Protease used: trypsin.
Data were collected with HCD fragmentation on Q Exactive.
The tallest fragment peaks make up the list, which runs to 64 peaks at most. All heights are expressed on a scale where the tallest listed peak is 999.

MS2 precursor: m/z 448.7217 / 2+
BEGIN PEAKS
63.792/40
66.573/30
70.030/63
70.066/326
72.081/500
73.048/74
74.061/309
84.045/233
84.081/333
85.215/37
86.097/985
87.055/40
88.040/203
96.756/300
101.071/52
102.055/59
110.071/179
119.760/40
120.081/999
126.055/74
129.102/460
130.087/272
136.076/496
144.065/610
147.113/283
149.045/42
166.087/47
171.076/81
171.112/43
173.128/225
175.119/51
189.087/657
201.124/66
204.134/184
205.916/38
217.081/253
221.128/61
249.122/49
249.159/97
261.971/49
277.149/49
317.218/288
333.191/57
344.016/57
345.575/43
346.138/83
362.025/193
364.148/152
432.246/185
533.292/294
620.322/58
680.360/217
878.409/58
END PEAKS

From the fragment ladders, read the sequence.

Precursor m/z 448.7217, charge 2+, neutral mass 895.429 Da.

The y-ion series, read from the C-terminus, with a start of 19.018 (water plus a proton):
y1 147.113: +128.095 = K
y2 204.134: +57.021 = G
y3 317.218: +113.084 = L/I
y4 432.246: +115.028 = D
y5 533.292: +101.046 = T
y6 680.360: +147.068 = F
The last y ion falls 216.08 short of MH+, which corresponds to a gap that could be D + T, or E + S

b series | from N-terminus | start H+ (1.007):
b2 217.081: +216.074 = a gap that could be D + T, or E + S
b3 364.148: +147.067 = F

The steps fix <gap 216.074>FTDLGK, where a mass stands for residues that they leave open. I and L are not distinguished.

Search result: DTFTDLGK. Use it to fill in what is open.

216.074 Da is DT, whose residues add up to 216.075.
The peptide's calculated mass is 895.429 Da.

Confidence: very strong, 99%
What each peak is: F immonium (120.081), L/I immonium (86.097), a2 (189.087), y1-H2O (129.102), K-NH3 immonium (84.081), T immonium (74.061), y5 (533.292), y3 (317.218), y1 (147.113), y1-NH3 (130.087), b2 (217.081), y6 (680.360), a1 (88.040), y4 (432.246), y2 (204.134), b3 (364.148), b3-H2O (346.138), int TF-CO (221.128), int TF (249.122), int LG (171.112)